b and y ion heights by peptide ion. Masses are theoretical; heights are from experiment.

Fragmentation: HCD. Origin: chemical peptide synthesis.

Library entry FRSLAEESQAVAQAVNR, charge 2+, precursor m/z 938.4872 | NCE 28
175.12 88 y1+
289.16 15 y2+
304.18 41 b2+
391.21 13 b3+
459.27 31 y4+
560.28 22 b10++
575.33 10 b5+
587.33 20 y5+
609.81 17 b11++
658.36 56 y6+
704.37 55 b6+
709.36 10 b13++
744.88 21 b14++
757.43 18 y7+
828.47 43 y8+
833.42 69 b7+
864.95 14 y16++
920.45 62 b8+
956.53 20 y9+
1043.56 100 y10+
1048.51 24 b9+
1119.54 21 b10+
1172.60 82 y11+
1218.61 44 b11+
1289.65 37 b12+
1301.64 38 y12+
1372.68 33 y13+
1417.71 15 b13+
1485.77 25 y14+
1488.74 19 b14+
1572.80 57 y15+
1701.86 44 b16+

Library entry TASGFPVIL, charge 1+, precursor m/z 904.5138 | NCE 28
245.19 22 y2+
260.12 1 b3+
317.15 3 b4+
344.25 3 y3+
441.31 100 y4+
464.21 16 b5+
561.27 5 b6+
588.38 5 y5+
660.34 17 b7+
732.43 2 y7+
773.42 9 b8+

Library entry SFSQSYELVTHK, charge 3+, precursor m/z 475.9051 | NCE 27
147.11 9 y1+
235.11 37 b2+
242.65 1 y4++
284.17 14 y2+
299.19 5 y5++
322.14 3 b3+
363.71 1 y6++
385.22 34 y3+
445.24 3 y7++
450.20 1 b4+
484.29 31 y4+
488.76 18 y8++
537.23 4 b5+
552.79 10 y9++
596.30 100 y10++
597.37 30 y5+
669.84 8 y11++
726.41 28 y6+
889.48 22 y7+
976.51 74 y8+